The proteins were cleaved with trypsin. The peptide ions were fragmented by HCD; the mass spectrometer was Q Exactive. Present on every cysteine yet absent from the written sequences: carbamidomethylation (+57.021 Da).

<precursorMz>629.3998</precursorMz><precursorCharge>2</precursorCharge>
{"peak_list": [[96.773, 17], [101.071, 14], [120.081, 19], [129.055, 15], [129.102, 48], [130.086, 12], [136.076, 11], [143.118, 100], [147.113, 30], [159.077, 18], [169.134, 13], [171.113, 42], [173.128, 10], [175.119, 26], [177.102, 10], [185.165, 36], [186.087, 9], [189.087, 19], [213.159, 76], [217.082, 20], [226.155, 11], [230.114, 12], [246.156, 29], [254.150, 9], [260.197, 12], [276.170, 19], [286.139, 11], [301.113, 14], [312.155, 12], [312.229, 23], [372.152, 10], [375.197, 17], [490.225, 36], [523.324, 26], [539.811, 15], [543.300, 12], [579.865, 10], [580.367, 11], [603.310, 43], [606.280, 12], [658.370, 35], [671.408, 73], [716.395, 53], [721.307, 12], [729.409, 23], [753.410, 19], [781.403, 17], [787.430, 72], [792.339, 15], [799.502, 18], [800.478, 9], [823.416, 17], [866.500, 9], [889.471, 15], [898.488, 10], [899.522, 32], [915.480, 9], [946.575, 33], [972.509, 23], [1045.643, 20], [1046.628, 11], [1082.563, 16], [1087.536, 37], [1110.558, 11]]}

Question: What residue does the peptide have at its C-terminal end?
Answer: It is lysine (K).

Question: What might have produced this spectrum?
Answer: VLVFKPSQVLK (confidence 99%)

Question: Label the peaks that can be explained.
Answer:
mz,ion
101.07,immonium Q
120.08,immonium F
129.10,y1-H2O
130.09,y1-NH3
147.11,y1
185.17,a2
213.16,b2
260.20,y2
312.23,b3
523.32,y9^2
579.87,y10^2
580.37,y10^2 iso1
671.41,y6
799.50,y7
946.58,y8
1045.64,y9

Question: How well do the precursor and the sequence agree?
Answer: The mass error is -0.5 ppm, as the calculated m/z is 629.4001.

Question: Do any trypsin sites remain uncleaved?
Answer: Zero missed sites.

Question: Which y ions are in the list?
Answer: y1, y2, y6, y7, y8, y9 and y10.